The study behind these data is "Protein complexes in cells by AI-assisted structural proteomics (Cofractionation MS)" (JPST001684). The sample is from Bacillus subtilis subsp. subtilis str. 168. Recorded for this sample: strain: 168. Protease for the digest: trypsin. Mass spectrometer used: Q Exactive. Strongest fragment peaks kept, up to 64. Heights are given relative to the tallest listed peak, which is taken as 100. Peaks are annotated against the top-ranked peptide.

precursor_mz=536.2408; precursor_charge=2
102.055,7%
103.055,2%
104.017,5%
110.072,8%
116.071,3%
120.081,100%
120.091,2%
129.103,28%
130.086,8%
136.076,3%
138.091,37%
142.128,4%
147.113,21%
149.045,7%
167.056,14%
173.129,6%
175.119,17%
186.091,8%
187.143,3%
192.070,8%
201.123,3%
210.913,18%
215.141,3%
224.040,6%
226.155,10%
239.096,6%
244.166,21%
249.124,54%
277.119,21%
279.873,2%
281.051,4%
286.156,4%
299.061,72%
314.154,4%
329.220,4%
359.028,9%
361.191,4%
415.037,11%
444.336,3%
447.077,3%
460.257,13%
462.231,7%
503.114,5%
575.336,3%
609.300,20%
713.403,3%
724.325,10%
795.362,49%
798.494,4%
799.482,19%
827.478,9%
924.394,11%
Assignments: 120.081 [imm. F], 249.124 [a(2)], 795.362 [y(7)], 277.119 [b(2)], 609.300 [y(5)], 175.119 [y(1)], 724.325 [y(6)], 462.231 [y(4)], 102.055 [imm. E]
Best candidate: FEADFSAER (99%)
PTMs: none
Calculated monoisotopic mass: 1070.4669 Da
Error: +0.1 ppm
Explained intensity: 40%
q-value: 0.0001
From protein: Putative aspartate aminotransferase YhdR (yhdR, O07587)
Observed mass: 1070.467 Da